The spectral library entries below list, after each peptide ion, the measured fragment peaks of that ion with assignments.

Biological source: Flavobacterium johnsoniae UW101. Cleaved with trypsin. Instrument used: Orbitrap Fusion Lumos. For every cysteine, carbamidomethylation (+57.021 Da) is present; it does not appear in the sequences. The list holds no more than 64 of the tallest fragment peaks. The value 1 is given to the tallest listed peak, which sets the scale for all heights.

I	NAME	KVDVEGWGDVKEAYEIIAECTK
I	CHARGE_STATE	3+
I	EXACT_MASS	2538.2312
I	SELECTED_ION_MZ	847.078
质荷比	相对强度	归属
159.090	0.23	immonium W
183.148	0.31
185.127	0.09	internal IA
187.106	0.21	internal VD-CO
195.111	0.14
200.174	0.10	a2
201.085	0.14	internal EA
207.111	0.09	internal AY-CO
210.158	0.10	b2-H2O
213.122	0.11	b4-NH3²⁺
215.101	0.15	internal VD
228.169	0.18	b2
230.148	0.11	y2-H2O
235.106	0.11	internal AY
240.133	0.11
244.107	0.15	internal GW
248.159	0.33	y2
262.084	0.09	internal CT
293.112	0.26	internal YE
314.169	0.15	internal VDV
325.185	0.12	b3-H2O
326.169	0.10	b3-NH3
343.196	0.25	b3
357.212	0.08	internal VKE
359.133	0.11	internal WGD
361.115	0.13	internal AEC
364.148	0.25	internal EAY
401.164	0.15	internal DVEG
406.195	0.14	internal YEI
408.189	0.81	y3
414.269	0.22	a4
416.154	0.13	internal GWGD
442.263	0.14	b4
454.227	0.08
477.232	0.16	internal AYEI
493.191	0.16	internal EAYE
519.221	0.22	y4-H2O
527.185	0.11
537.231	0.47	y4
545.196	0.09
559.248	0.11
571.305	0.18	b5
587.243	0.10
608.268	1.00	y5
621.284	0.08
628.327	0.10	b6
644.264	0.11
721.351	0.72	y6
734.369	0.12
754.347	0.09
786.408	0.10	a7
814.405	0.21	b7
834.434	0.45	y7
858.357	0.09
945.464	0.09	y8-H2O
963.476	0.40	y8
986.452	0.69	b9
1057.524	0.11	b19-H2O²⁺
1085.520	0.37	b10
1102.544	0.15
1126.539	0.38	y9
1197.574	0.34	y10
1326.618	0.33	y11
1454.711	0.13	y12
$$$$
Assignment confidence: confident, 99%

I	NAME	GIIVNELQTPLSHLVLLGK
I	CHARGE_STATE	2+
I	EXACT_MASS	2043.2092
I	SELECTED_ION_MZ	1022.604
质荷比	相对强度	归属
159.133	0.18
159.167	0.16
171.112	0.43	b2
175.118	0.32
183.148	0.34
185.164	0.32
189.102	0.21
200.981	0.20
204.133	0.54	y2
211.143	0.20
231.965	0.19
239.174	0.31
244.092	0.77
284.195	1.00	b3
343.160	0.39	internal VNE
348.716	0.22
355.364	0.23
379.475	0.24
383.262	0.27	b4
409.462	0.24
430.300	0.38	y4
450.277	0.25
463.613	0.22
517.737	0.25
520.319	0.23
548.316	0.66	internal PLSHL
609.320	0.39	b6-NH3
626.345	0.38	b6
638.998	0.23
647.384	0.46	internal PLSHLV
666.790	0.28
694.316	0.21
748.435	0.45
760.467	0.35
779.511	0.31	y7
873.547	0.34
989.573	0.48
1076.675	0.86	y10
1087.319	0.25
1102.664	0.29
1177.723	0.63	y11
1288.764	0.30	y12-NH3
1418.865	0.25	y13
1661.940	0.31	y15
$$$$
Assignment confidence: confident, 99%

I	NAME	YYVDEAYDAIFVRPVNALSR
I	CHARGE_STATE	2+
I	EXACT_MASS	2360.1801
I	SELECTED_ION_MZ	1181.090
质荷比	相对强度	归属
157.133	0.02
175.118	0.18	y1
245.076	0.03	internal DE
245.124	0.02	y2-NH3
262.150	0.03	y2
299.138	0.27	a2
316.113	0.06	internal DEA
327.133	0.21	b2
344.143	0.05	internal VDE
350.133	0.04	internal AYD
375.232	0.02	y3
378.164	0.04	internal YVD
408.138	0.03
415.181	0.02	internal VDEA
426.201	0.03	b3
446.271	0.04	y4
479.174	0.04	internal DEAY
507.207	0.03	internal YVDE
541.226	0.05	b4
543.285	0.03	y5-NH3
560.312	0.03	y5
578.243	0.03
579.838	0.03	y10²⁺
587.364	0.03
636.879	0.02
662.893	0.03	y12-H2O²⁺
663.391	0.04	y12-NH3²⁺
670.270	0.03	b5
671.898	1.00	y12²⁺
720.902	0.02	y13-NH3²⁺
721.398	0.03	y13-NH3²⁺ isotope
729.411	0.04	y13²⁺
739.408	0.04	y7-NH3
741.304	0.05	b6
756.432	0.33	y7
810.940	0.03	y14²⁺
846.459	0.15	y15²⁺
895.504	0.13	y8-NH3
901.974	0.05	y16-H2O²⁺
902.474	0.08	y16-NH3²⁺
910.980	0.43	y16²⁺
994.572	0.10	y9-NH3
1018.026	0.03	y18²⁺
1018.526	0.05	y18²⁺ isotope
1019.394	0.03	b8
1098.634	0.04
1116.646	0.04
1141.640	0.28	y10-NH3
1168.674	0.03
1172.083	0.08	prec-H2O²⁺
1172.581	0.13	prec-NH3²⁺
1186.684	0.03
1254.719	0.08	y11-NH3
1282.745	0.03
1325.755	0.10	y12-NH3
1342.785	0.04	y12
1397.782	0.02
1440.781	0.12	y13-NH3
1561.824	0.02
1603.843	0.09	y14-NH3
1605.749	0.04	b13
1632.879	0.02
1674.878	0.06	y15-NH3
1918.938	0.04
$$$$
Assignment confidence: confident, 99%